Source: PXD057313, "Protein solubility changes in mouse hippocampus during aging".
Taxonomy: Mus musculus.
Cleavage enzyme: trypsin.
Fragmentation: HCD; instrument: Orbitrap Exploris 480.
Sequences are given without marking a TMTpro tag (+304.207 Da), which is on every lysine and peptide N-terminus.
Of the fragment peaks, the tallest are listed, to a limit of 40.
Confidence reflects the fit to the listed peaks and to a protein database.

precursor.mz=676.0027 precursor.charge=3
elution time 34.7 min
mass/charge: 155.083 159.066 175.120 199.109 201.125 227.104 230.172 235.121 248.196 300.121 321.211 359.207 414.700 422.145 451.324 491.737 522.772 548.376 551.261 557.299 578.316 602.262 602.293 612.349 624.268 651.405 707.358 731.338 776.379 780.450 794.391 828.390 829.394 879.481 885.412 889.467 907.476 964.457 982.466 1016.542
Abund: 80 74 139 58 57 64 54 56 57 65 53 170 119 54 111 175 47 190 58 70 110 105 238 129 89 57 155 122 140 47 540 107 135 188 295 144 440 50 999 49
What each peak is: 155.083 is int. PG; 175.120 is y1; 199.109 is int. PE-CO; 201.125 is int. SL; 227.104 is int. PE; 235.121 is int. HP; 359.207 is y3; 414.700 is y8 2+; 491.737 is y10 2+; 522.772 is b7 2+; 551.261 is y11-H2O 2+; 578.316 is b3; 602.293 is y6; 707.358 is b4; 731.338 is y7; 776.379 is b5-H2O; 794.391 is b5; 828.390 is y8; 879.481 is a6; 885.412 is y9; 889.467 is b6-H2O; 907.476 is b6; 964.457 is y10-H2O; 982.466 is y10
Top candidate: GSEESLHPGPEGGEPSR
Confidence in the match: 99%
Not ruled out: none found
Chemical formula: C78[13C]7H133N23[15N]2O32 | Calculated mass: 2024.9724 Da | Precursor error: +6.8 ppm | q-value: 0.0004 | Taxon: Mus musculus